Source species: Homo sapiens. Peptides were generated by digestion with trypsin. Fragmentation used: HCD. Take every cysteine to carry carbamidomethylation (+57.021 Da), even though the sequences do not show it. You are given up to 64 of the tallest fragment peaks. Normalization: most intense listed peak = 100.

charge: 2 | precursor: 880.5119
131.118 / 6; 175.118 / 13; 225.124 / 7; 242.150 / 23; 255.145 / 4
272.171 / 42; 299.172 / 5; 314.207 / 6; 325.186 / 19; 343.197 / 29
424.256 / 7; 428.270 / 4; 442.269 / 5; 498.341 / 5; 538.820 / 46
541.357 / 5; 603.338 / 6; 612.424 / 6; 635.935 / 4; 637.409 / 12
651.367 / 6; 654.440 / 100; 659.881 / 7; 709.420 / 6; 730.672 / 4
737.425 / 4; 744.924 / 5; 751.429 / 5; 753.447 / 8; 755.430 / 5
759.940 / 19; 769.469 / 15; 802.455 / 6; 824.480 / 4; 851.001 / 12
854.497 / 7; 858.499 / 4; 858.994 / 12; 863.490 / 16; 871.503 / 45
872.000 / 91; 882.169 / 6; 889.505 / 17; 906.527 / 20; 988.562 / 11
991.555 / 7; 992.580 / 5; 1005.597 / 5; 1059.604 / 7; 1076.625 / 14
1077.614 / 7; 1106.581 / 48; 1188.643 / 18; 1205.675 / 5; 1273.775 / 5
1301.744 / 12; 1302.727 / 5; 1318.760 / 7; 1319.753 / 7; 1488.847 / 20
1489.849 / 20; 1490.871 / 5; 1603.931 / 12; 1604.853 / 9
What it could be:
1. LQTVLEAVHDLLRPR, 0.99
Error: -0.7 ppm
Intensity explained: 84%
Bond coverage: 13 of 14
From protein: Beta-parvin (PARVB, Q9HBI1)
Species: Homo sapiens
Observed mass: 1759.009 Da
Annotation: 175.118 is y1 | 225.124 is b2-17 | 242.150 is b2 | 255.145 is y2-17 | 272.171 is y2 | 314.207 is internal TVL | 325.186 is b3-18 | 343.197 is b3 | 424.256 is b4-18 | 428.270 is y3 | 442.269 is b4 | 538.820 is y9^2 | 541.357 is y4 | 603.338 is y10^2 | 637.409 is y5-17 | 651.367 is y11-17^2 | 654.440 is y5 | 659.881 is y11^2 | 709.420 is y12^2 | 737.425 is b7-18 | 744.924 is b13^2 | 751.429 is y13-17^2 | 755.430 is b7 | 759.940 is y13^2 | 769.469 is y6 | 854.497 is b8 | 871.503 is p-18^2 | 872.000 is p-17^2 | 889.505 is y7-17 | 906.527 is y7 | 988.562 is y8-17 | 991.555 is b9 | 1005.597 is y8 | 1059.604 is y9-17 | 1076.625 is y9 | 1106.581 is b10 | 1188.643 is y10-17 | 1205.675 is y10 | 1301.744 is y11-17 | 1318.760 is y11 | 1319.753 is y11 iso1 | 1488.847 is b13 | 1489.849 is b13 iso1